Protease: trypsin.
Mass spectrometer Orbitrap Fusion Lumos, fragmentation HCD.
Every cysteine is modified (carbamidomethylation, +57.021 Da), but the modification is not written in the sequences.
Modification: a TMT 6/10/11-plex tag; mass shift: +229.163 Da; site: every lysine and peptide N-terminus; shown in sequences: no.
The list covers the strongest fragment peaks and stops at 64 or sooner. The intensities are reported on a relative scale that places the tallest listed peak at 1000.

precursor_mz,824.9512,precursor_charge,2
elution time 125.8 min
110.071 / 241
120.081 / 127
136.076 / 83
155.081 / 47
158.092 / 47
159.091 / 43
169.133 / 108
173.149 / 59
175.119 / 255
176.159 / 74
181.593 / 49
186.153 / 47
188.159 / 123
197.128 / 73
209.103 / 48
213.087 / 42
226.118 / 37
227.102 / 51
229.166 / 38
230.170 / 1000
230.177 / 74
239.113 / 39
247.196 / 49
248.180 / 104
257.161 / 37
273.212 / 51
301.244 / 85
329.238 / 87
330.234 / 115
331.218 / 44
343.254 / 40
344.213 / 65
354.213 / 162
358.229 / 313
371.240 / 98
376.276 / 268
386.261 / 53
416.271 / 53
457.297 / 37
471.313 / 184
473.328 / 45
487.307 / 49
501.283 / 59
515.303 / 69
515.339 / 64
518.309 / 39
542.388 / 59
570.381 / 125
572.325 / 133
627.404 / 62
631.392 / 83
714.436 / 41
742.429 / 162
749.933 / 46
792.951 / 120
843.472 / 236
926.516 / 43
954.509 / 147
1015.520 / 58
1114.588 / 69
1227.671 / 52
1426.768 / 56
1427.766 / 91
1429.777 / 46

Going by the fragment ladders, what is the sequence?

Precursor at m/z 824.9512 and 2+, hence neutral mass 1647.888 Da.

y series read C-terminus first; origin at water plus a proton (19.018):
y1 175.119: +156.101 = R
y3 371.240: +196.121 = a gap consistent with P + V
y4 518.309: +147.069 = F
y5 631.392: +113.083 = L/I
From the final y ion to the full peptide (MH+): 1017.50 = an unread stretch

Reading from the N-terminal end, the b series starts at a proton (1.007):
b1 358.229: +357.222 = Q with the terminal +229.16
b2 471.313: +113.084 = L/I
b3 570.381: +99.068 = V
b4 627.404: +57.023 = G
b5 742.429: +115.025 = D

Across the two ladders, b 742.429 to the complement of y 631.392: 276.08 = a gap consistent with E + M(+15.99)

Putting the steps together: QLVGD<276.08>LF<196.121>R. This is not a full sequence. Each L may be isoleucine.

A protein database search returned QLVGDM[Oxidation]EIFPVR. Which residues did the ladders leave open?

- M[Oxidation]E: calculated 276.078, observed 276.08
- PV: calculated 196.121, observed 196.121
Peptide mass: 1647.886 Da (calculated).

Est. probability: 0.99
Annotation:
- 230.170: tag ion
- 358.229: b1
- 175.119: y1
- 843.472: y7-64
- 471.313: b2
- 354.213: y3-17
- 742.429: b5
- 954.509: b7-64
- 120.081: immonium F
- 570.381: b3
- 792.951: parent-64^2
- 330.234: a1
- 371.240: y3
- 631.392: y5
- 1114.588: y10-64
- 627.404: b4
- 542.388: a3
- 501.283: y4-17
- 1015.520: y9-64
- 1227.671: y11-64
- 158.092: y1-17
- 714.436: a5
- 518.309: y4
- 257.161: y2-17